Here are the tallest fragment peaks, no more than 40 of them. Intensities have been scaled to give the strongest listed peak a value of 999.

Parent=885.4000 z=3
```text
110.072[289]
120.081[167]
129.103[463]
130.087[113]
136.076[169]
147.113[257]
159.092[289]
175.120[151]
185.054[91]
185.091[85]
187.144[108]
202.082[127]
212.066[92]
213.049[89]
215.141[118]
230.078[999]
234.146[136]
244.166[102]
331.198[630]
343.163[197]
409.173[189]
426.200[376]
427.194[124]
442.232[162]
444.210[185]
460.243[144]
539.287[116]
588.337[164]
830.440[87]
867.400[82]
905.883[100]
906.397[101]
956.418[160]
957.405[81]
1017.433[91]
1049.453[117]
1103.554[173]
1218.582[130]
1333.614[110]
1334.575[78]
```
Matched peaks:
y1-H2O: 129.103
y1-NH3: 130.087
y1: 147.113
Imm-W: 159.092
internal-PS: 185.091
internal-LT-CO: 187.144
a2: 202.082
b2-H2O: 212.066
b2-NH3: 213.049
internal-LT: 215.141
b2: 230.078
y2: 234.146
y3: 331.198
b3: 343.163
b4-H2O: 426.200
y4-H2O: 442.232
b4: 444.210
y4: 460.243
b5-H2O: 539.287
y5: 588.337
y16^2: 905.883
y17^2: 956.418
y18^2: 1049.453
y10: 1103.554
y11: 1218.582
y12: 1333.614
Proposed peptide: DNLTLWTSDM[Oxidation]QDDGTDEIKEPSK
Chance of being right: 99%
Close rivals: none close
Monoisotopic mass: 2653.1701 Da
Error: +3.0 ppm
Matched intensity: 76%
Bonds covered: 14 of 22
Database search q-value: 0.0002
Observed mass: 2653.178 Da
Residues the ladder does not order: D1-N2, S8-Q11, G14-I18

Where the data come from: Protease used: trypsin. The fragments were produced by HCD.